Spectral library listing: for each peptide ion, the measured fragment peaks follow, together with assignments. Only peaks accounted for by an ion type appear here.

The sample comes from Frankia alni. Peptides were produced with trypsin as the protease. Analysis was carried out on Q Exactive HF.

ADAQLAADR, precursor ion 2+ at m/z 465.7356
- (84.045) 54 immonium Q-NH3
- (86.097) 360 immonium L/I
- (88.040) 172 immonium D
- (101.071) 228 immonium Q
- (112.087) 30 immonium R-NH3
- (158.093) 30 y1-NH3
- (159.076) 272 a2
- (175.120) 476 y1
- (187.071) 591 b2
- (230.114) 59 a3
- (240.098) 52 b3-H2O
- (258.109) 246 b3
- (273.119) 43 y2-NH3
- (290.146) 109 y2
- (313.187) 52 int. AQL
- (315.133) 77 int. DAQ
- (328.181) 168 y6-H2O++
- (361.183) 289 y3
- (368.158) 49 b4-H2O
- (386.168) 116 b4
- (432.220) 931 y4
- (545.303) 1000 y5
- (656.333) 209 y6-NH3
- (673.364) 236 y6
- (744.395) 182 y7
Confidence: very high

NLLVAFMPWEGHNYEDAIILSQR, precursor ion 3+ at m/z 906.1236
- (187.071) 54 int. EG
- (200.140) 605 a2
- (201.123) 59 int. LS
- (213.160) 59 int. LV
- (219.113) 51 int. AF
- (227.176) 49 int. LL
- (228.134) 550 b2
- (284.138) 62 int. PW
- (284.197) 57 int. LVA
- (313.225) 104 a3
- (318.183) 95 int. VAF
- (323.207) 70 b3-H2O
- (324.192) 70 b3-NH3
- (341.219) 684 b3
- (390.210) 164 y3
- (413.182) 101 int. PWE
- (440.289) 113 b4
- (494.292) 30 b5-NH3
- (503.295) 156 y4
- (607.260) 49 int. PWEGH
- (616.378) 178 y5
- (758.386) 95 y13++
- (800.504) 190 y7
- (814.404) 48 y14-NH3++
- (822.908) 65 y14++
- (915.538) 89 y8
- (915.951) 90 y15++
- (955.464) 87 y16-H2O++
- (964.471) 1000 y16++
- (1020.999) 66 y17-H2O++
- (1021.505) 100 y17-H2O++ M+1
- (1029.989) 251 y17++
- (1044.566) 96 y9
- (1103.529) 140 y18++
- (1130.532) 61 y19-NH3++
- (1139.053) 313 y19++
- (1188.584) 249 y20++
- (1207.630) 129 y10
- (1245.116) 114 y21++
- (1321.675) 202 y11
- (1441.723) 50 y12-NH3
- (1458.730) 107 y12
- (1515.758) 272 y13
- (1644.807) 95 y14
- (1830.886) 51 y15
- (1927.933) 219 y16
Confidence: very high

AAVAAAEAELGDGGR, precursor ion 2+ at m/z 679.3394
- (143.082) 173 b2
- (175.118) 593 y1
- (242.150) 1000 b3
- (289.161) 549 y3
- (313.186) 584 b4
- (384.223) 134 b5
- (461.211) 526 y5
- (574.291) 159 y6
- (584.300) 179 b7
- (703.341) 199 y7
- (774.374) 713 y8
- (903.415) 611 y9
- (974.446) 929 y10
- (1045.493) 810 y11
- (1116.524) 647 y12
Confidence: very high

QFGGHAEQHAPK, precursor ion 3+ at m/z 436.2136
- (101.071) 126 a1
- (110.072) 864 immonium H
- (120.081) 158 immonium F
- (129.102) 542 y1-H2O
- (130.087) 280 y1-NH3
- (147.113) 379 y1
- (209.103) 86 int. HA
- (226.155) 326 y2-H2O
- (226.634) 93 y4++
- (244.166) 1000 y2
- (248.140) 82 a2
- (255.116) 335 b5-H2O++
- (259.109) 83 b2-NH3
- (315.203) 154 y3
- (390.703) 133 y7++
- (430.210) 584 p-H2O+++
- (459.237) 115 y8++
- (466.202) 87 int. HAEQ
- (487.715) 284 b9-H2O++
- (488.209) 112 b9-NH3++
- (516.256) 524 y10++
- (523.731) 93 b10-NH3++
- (780.399) 106 y7
- (837.360) 122 b8-H2O
- (838.349) 139 b8-NH3
Confidence: very high

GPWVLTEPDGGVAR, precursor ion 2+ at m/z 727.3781
- (102.056) 28 immonium E
- (127.086) 185 a2
- (129.102) 198 int. GV-CO
- (143.118) 103 int. VA-CO
- (155.081) 320 b2
- (157.096) 31 int. GV
- (159.091) 434 immonium W
- (171.115) 23 int. VA
- (175.119) 195 y1
- (185.164) 82 int. VL-CO
- (197.128) 37 int. LT-H2O
- (213.160) 33 int. VL
- (215.138) 42 int. LT
- (256.144) 28 int. PW-CO
- (258.160) 45 int. WV-CO
- (284.138) 115 int. PW
- (286.154) 25 int. WV
- (313.164) 122 a3
- (341.160) 809 b3
- (383.207) 41 int. PWV
- (412.233) 356 a4
- (440.230) 257 b4
- (459.266) 443 y5
- (525.317) 128 a5
- (553.310) 86 b5
- (671.347) 752 y7
- (782.380) 30 y8-H2O
- (800.391) 268 y8
- (901.437) 924 y9
- (996.501) 103 y10-H2O
- (997.487) 37 y10-NH3
- (1014.522) 1000 y10
- (1113.587) 284 y11
- (1299.668) 89 y12
Confidence: very high